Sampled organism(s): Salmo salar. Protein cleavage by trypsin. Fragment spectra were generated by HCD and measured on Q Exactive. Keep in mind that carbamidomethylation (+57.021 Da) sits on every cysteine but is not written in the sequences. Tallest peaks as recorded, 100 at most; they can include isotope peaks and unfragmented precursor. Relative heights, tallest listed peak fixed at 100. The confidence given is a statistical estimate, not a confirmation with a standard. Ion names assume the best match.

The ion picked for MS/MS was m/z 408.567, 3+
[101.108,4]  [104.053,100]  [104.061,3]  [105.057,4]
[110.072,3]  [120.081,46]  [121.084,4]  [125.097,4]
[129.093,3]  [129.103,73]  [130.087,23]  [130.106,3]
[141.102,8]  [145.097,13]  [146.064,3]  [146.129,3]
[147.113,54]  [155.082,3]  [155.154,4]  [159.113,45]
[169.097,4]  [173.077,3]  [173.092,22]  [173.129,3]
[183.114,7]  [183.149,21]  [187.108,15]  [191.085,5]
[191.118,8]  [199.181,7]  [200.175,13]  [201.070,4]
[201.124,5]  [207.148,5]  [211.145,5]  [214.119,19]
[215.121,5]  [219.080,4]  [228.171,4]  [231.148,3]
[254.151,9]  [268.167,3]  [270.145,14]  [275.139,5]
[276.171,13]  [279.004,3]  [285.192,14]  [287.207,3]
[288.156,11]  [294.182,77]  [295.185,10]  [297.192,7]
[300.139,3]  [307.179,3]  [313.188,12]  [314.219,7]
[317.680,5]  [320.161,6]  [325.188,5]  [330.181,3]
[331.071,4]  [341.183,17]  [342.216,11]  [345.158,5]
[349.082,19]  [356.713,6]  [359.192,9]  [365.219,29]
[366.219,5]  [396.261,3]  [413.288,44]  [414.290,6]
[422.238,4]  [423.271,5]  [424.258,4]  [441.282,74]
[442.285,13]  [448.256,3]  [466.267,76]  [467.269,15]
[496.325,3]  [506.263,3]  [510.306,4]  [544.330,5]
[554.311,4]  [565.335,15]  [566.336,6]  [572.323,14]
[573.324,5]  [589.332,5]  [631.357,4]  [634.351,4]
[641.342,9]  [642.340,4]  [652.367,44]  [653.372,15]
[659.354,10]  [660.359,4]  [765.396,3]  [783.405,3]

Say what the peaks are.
[(147.11, "y1 +K"), (294.18, "y2 +F"), (365.22, "y3 +A"), (183.11, "y3++"), (466.27, "y4 +T"), (565.34, "y5 +V"), (652.37, "y6 +S"), (783.41, "y7 +M"), (228.17, "b2 +KV"), (285.19, "b3 +G"), (342.22, "b4 +G"), (441.28, "b5 +V"), (572.32, "b6 +M"), (659.35, "b7 +S"), (330.18, "b7++"), (129.10, "y1-H2O"), (130.09, "y1-NH3"), (276.17, "y2-H2O"), (448.26, "y4-H2O"), (634.35, "y6-H2O"), (317.68, "y6-H2O++"), (765.40, "y7-H2O"), (211.15, "b2-NH3"), (268.17, "b3-NH3"), (325.19, "b4-NH3"), (423.27, "b5-H2O"), (424.26, "b5-NH3"), (554.31, "b6-H2O"), (641.34, "b7-H2O"), (101.11, "a1"), (200.18, "a2"), (314.22, "a4"), (413.29, "a5"), (544.33, "a6"), (631.36, "a7"), (145.10, "internal TA-CO"), (155.08, "internal TA-H2O"), (159.11, "internal SV-CO"), (169.10, "internal SV-H2O"), (173.09, "internal TA"), (173.13, "internal VT-CO"), (187.11, "internal SV"), (191.09, "internal MS-CO"), (201.07, "internal MS-H2O"), (201.12, "internal VT"), (214.12, "internal VGG"), (219.08, "internal MS"), (270.15, "internal SVT-H2O"), (288.16, "internal SVT"), (313.19, "internal VGGV"), (320.16, "internal TAF"), (345.16, "internal GGVM"), (359.19, "internal SVTA"), (104.05, "immonium M"), (120.08, "immonium F"), (105.06, "immonium M iso1"), (121.08, "immonium F iso1"), (130.11, "y1-H2O iso1"), (215.12, "internal VGG iso1"), (295.19, "y2 iso1"), (366.22, "y3 iso1"), (414.29, "a5 iso1"), (442.29, "b5 iso1"), (467.27, "y4 iso1"), (566.34, "y5 iso1"), (573.32, "b6 iso1"), (642.34, "b7-H2O iso1"), (653.37, "y6 iso1"), (660.36, "b7 iso1")]

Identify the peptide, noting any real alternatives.
KVGGVMSVTAFK (99%)

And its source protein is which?
Alpha-2-HS-glycoprotein 2 (ahsg2, A0A1S3R078), residues 119 to 130.

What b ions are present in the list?
b2, b3, b4, b5, b6 and b7.

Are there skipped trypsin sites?
It contains 1, located after K1.